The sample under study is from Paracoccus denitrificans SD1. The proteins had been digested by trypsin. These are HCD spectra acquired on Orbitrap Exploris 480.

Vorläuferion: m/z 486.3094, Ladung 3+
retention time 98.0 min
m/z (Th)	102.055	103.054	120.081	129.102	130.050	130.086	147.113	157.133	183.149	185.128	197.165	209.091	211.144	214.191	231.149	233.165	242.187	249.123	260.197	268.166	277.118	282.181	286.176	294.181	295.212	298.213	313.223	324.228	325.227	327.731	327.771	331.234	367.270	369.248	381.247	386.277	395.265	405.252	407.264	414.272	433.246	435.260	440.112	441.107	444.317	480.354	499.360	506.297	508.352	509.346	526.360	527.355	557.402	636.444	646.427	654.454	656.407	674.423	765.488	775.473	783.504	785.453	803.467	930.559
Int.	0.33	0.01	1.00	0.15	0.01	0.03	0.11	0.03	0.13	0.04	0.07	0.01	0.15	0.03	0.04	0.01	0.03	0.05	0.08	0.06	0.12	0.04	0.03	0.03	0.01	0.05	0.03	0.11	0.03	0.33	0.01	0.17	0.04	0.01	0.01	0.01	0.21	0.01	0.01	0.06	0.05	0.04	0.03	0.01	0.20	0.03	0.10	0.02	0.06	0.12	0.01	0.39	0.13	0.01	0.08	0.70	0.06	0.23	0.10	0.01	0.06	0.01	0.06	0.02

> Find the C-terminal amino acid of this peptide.
The residue is lysine (K).

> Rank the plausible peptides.
KIATLFEPLLALK
Conf.: 0.99
Other candidates: n/a

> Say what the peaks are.
147.113 -> y1+, 260.197 -> y2+, 331.234 -> y3+, 444.317 -> y4+, 557.402 -> y5+, 654.454 -> y6+, 327.731 -> y6++, 783.504 -> y7+, 930.559 -> y8+, 242.187 -> b2+, 313.223 -> b3+, 414.272 -> b4+, 527.355 -> b5+, 674.423 -> b6+, 803.467 -> b7+, 129.102 -> y1-H2O+, 130.086 -> y1-NH3+, 765.488 -> y7-H2O+, 295.212 -> b3-H2O+, 509.346 -> b5-H2O+, 656.407 -> b6-H2O+, 785.453 -> b7-H2O+, 214.191 -> a2+, 386.277 -> a4+, 499.360 -> a5+, 646.427 -> a6+, 775.473 -> a7+, 157.133 -> int. IA-CO, 183.149 -> int. PL-CO, 185.128 -> int. IA, 211.144 -> int. PL, 249.123 -> int. FE-CO, 268.166 -> int. IAT-H2O, 277.118 -> int. FE, 286.176 -> int. IAT, 298.213 -> int. LLA, 324.228 -> int. PLL, 395.265 -> int. PLLA, 433.246 -> int. ATLF, 508.352 -> int. PLLAL, 102.055 -> Imm-E, 120.081 -> Imm-F

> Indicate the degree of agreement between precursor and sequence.
The calculated m/z comes out at 486.3094, for an error of -0.1 ppm.